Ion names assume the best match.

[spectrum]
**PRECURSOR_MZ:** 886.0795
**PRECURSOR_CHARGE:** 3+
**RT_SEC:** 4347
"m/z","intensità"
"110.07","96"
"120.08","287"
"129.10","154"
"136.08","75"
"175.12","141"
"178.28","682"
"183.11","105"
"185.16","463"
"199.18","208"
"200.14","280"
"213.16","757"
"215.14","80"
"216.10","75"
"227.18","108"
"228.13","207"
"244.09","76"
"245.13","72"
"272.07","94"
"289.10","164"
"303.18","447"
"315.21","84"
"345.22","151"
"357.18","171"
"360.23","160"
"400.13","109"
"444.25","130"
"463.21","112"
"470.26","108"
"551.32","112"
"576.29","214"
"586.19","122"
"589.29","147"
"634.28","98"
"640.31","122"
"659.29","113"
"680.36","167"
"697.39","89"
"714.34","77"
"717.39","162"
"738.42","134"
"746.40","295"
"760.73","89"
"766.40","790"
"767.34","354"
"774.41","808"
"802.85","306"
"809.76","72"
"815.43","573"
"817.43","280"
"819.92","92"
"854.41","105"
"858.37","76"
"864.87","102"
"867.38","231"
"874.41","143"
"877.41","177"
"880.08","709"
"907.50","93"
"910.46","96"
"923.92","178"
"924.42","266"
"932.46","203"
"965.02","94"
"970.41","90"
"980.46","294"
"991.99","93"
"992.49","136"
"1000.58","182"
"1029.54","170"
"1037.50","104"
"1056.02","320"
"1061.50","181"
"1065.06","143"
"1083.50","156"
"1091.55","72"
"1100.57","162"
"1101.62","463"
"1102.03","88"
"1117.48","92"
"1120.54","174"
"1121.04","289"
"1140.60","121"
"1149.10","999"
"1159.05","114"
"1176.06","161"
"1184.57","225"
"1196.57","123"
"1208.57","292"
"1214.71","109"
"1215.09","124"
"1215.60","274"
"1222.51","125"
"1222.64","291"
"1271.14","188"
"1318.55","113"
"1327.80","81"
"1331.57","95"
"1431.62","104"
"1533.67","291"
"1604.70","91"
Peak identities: y1+ 175.12 | y2+ 303.18 | y3+ 463.21 | y4+ 576.29 | y6+ 746.40 | y7+ 817.43 | y8+ 932.46 | y9+ 1061.50 | y10+ 1208.57 | y15++ 910.46 | y16++ 991.99 | y18++ 1056.02 | y19++ 1120.54 | y20++ 1184.57 | b2+ 289.10 | y20-NH3++ 1176.06 | b2-NH3+ 272.07 | b3-NH3+ 400.13 | b5-NH3+ 586.19 | b11-NH3+ 1318.55 | b11-H2O++ 659.29 | b12-NH3+ 1431.62 | precursor-H2O+++ 880.08 | internal DAG 244.09 | internal DAGI 357.18 | imm. F 120.08 | imm. Y 136.08 | y16++ isotope 992.49 | y19++ isotope 1121.04
Likeliest peptide: QC[Carbamidomethyl]QEGAYLRNDIFEDAGILC[Carbamidomethyl]QR
Match probability: 0.99
Mods: carbamidomethylation on C2 and carbamidomethylation on C20
Precursor mass error: -0.1 ppm
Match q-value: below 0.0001
Source protein: Exocyst complex component 5 (EXOC5, O00471)
Position in protein: 235-256
Precursor neutral mass: 2655.217 Da

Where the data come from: Source species: Homo sapiens. Protease: trypsin. The measurements used Orbitrap Fusion Lumos as the mass spectrometer and HCD for fragmentation.